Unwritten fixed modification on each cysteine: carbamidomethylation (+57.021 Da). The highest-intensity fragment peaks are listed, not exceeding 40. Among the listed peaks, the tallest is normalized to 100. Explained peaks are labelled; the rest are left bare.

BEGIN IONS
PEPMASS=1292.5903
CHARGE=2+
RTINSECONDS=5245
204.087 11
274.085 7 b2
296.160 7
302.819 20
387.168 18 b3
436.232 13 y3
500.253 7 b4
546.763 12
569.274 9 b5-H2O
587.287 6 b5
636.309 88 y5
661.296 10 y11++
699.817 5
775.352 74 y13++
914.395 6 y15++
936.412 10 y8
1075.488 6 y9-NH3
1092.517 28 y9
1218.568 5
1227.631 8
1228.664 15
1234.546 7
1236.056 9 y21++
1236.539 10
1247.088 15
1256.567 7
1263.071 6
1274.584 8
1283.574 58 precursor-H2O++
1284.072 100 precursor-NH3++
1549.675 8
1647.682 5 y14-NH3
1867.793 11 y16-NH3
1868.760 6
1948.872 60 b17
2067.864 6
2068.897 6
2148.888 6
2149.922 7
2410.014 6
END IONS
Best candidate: (+42.01)-ACLISLGYDVENDRQGDAEFNR
Confidence: 85%
Could also be: none in contention
Modifications: acetylation on the N-terminus
Elemental formula: C108H166N32O40S
Calculated mass: 2583.1660 Da
Matched intensity: 74%
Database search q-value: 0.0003
Protein match: Alpha-actinin-4 (Actn4, P57780)
Protein positions: 793-814
Taxon: Mus musculus
Observed mass: 2583.166 Da
Order not shown by the fragments: L6-G7, Y8-D9, V10-E11, N12-D13, Q15-D17, A18-E19, F20-R22

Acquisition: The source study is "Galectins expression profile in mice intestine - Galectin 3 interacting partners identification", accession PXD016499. Source organism: Mus musculus. The proteins were cleaved with trypsin. Peptides were fragmented with HCD.